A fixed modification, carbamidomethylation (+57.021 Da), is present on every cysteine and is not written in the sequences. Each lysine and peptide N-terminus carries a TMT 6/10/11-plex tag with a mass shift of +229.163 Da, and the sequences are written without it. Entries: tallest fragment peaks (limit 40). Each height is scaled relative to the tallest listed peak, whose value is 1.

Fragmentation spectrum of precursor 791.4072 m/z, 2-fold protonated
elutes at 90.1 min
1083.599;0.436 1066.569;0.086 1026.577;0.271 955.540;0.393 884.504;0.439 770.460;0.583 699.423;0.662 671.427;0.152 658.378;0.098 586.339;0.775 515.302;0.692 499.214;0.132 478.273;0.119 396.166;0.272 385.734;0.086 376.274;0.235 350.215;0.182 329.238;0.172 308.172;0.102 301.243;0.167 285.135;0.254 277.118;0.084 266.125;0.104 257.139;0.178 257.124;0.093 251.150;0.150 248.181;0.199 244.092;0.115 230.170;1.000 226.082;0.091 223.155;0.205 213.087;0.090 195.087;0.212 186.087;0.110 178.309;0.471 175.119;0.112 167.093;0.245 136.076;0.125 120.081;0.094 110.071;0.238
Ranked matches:
1. VADALANAAGHLDD: 99%
Chemical formula: C64[13C]4H109N18[15N]O24
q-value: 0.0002
Neutral mass: 1580.800 Da
Residues the ladder does not order: A2-D3, H11-D14
Peak assignments: 110.071 (imm. H) | 167.093 (internal GH-CO) | 186.087 (internal AN) | 195.087 (internal GH) | 223.155 (internal HL-CO) | 230.170 (whole tag) | 251.150 (internal HL) | 257.124 (internal ANA) | 266.125 (internal AGH) | 301.243 (a1) | 308.172 (internal GHL) | 329.238 (b1) | 499.214 (y4) | 515.302 (b3) | 586.339 (b4) | 671.427 (a5) | 699.423 (b5) | 770.460 (b6) | 884.504 (b7) | 955.540 (b8) | 1026.577 (b9) | 1066.569 (b10-NH3) | 1083.599 (b10)

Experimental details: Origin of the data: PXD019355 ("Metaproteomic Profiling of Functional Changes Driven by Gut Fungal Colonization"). Species sampled: Mus musculus. Sample details: material: jejunal tissue. Peptides were generated by digestion with trypsin. Fragmentation was carried out by HCD, with Orbitrap Fusion Lumos as the instrument.